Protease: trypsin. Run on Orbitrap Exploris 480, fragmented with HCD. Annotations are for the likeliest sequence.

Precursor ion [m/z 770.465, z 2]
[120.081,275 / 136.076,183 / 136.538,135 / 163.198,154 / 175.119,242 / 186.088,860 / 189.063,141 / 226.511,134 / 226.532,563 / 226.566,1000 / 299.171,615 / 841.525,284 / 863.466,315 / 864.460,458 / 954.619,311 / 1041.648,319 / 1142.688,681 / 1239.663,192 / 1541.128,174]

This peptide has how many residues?
15 residues in total.

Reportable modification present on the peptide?
No, there is none to report.

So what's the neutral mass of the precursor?
Neutral mass = 2 × (m/z − 1.00728) = 1538.915 Da.

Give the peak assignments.
- y1, 175.12
- y8, 841.53
- y9, 954.62
- y10, 1041.65
- y11, 1142.69
- b2, 186.09
- b3, 299.17

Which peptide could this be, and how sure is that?
ANLVTSLQLAVLAAR
Est. probability: 99%

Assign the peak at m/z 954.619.
m/z 954.619 is due to y9, that is, the last 9 residues (LQLAVLAAR), charge 1+.

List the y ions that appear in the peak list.
y1, y8, y9, y10 and y11.

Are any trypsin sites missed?
Missed cleavages: none.